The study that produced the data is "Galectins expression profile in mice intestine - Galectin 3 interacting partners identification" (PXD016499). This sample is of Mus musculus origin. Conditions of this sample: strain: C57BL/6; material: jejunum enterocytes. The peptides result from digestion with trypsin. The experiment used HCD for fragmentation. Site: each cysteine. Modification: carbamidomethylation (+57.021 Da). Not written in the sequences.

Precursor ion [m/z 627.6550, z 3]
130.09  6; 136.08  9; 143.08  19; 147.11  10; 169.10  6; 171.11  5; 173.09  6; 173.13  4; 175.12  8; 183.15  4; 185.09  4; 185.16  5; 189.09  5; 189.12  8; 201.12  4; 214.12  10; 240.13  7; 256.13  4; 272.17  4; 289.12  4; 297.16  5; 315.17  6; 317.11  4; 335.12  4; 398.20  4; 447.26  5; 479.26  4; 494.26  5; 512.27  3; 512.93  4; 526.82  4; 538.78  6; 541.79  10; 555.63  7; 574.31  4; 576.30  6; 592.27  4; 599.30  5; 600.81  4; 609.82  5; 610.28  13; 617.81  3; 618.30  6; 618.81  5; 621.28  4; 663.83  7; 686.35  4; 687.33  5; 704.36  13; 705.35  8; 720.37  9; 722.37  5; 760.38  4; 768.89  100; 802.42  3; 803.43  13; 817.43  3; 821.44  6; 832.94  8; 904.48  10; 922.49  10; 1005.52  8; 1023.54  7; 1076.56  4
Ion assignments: y1 (175.12) | y2 (272.17) | y9²⁺ (541.79) | y10²⁺ (599.30) | y11²⁺ (663.83) | y12²⁺ (720.37) | y13²⁺ (768.89) | y13³⁺ (512.93) | y14²⁺ (832.94) | y14³⁺ (555.63) | b3²⁺ (173.09) | y4-NH3 (574.31) | y13-NH3²⁺ (760.38) | a2 (189.09) | imm(Y) (136.08)
Peptide matches:
  SEKPLEDLTGGYRYPR 99%
Modified residues: none
Chemical formula: C83H129N23O27
Intensity explained: 39%
Cleavages seen: 8 of 15
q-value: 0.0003
Source protein: Optineurin (Optn, Q8K3K8)
Protein positions: 118-133
Species: Mus musculus
Neutral mass: 1879.943 Da